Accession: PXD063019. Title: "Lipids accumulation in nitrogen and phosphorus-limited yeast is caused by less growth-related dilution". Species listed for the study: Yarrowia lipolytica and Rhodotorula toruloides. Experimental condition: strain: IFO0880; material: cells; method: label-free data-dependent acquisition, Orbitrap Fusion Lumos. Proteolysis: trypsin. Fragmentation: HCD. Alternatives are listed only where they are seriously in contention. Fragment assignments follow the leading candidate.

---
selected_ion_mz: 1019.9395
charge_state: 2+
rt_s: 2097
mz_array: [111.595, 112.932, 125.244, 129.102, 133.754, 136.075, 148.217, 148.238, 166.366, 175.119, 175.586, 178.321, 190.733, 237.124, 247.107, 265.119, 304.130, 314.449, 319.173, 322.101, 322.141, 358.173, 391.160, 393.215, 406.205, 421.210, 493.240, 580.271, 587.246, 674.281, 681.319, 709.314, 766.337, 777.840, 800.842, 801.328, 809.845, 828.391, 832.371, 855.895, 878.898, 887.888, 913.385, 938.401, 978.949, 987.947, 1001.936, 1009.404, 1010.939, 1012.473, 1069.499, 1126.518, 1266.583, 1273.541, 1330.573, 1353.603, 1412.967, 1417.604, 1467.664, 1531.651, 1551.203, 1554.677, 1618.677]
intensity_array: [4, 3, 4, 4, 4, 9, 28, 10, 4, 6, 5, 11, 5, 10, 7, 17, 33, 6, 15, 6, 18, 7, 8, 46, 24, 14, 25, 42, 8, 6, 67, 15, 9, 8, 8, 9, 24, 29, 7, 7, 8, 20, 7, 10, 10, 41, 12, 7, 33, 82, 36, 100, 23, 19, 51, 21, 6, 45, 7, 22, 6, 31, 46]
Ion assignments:
| m/z | ion |
|---|---|
| 136.075 | immonium Y |
| 175.119 | y1 |
| 237.124 | a2 |
| 247.107 | b2-18 |
| 265.119 | b2 |
| 304.130 | b3-18 |
| 319.173 | y3 |
| 322.141 | b3 |
| 358.173 | internal-GVSN |
| 393.215 | a4 |
| 406.205 | y4 |
| 421.210 | b4 |
| 493.240 | y5 |
| 580.271 | y6 |
| 681.319 | y7 |
| 709.314 | b7 |
| 766.337 | b8 |
| 777.840 | y17-64^2+ |
| 800.842 | y17-18^2+ |
| 801.328 | y17-17^2+ |
| 809.845 | y17^2+ |
| 828.391 | y8 |
| 855.895 | y19-64^2+ |
| 887.888 | y19^2+ |
| 913.385 | b9 |
| 987.947 | p-64^2+ |
| 1009.404 | b11-18 |
| 1010.939 | p-18^2+ |
| 1012.473 | y10 |
| 1069.499 | y11 |
| 1126.518 | y12 |
| 1266.583 | y14-64 |
| 1273.541 | y13 |
| 1330.573 | y14 |
| 1353.603 | y15-64 |
| 1417.604 | y15 |
| 1531.651 | y16 |
| 1554.677 | y17-64 |
| 1618.677 | y17 |
Leading candidate: YTGVSNSGM[Oxidation]GGPSFTSSSGSR, probability 99%
Modified residues: oxidation on M9 | Explained intensity: 85% | Bonds covered: 17 of 20 | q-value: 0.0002 | Neutral mass: 2037.864 Da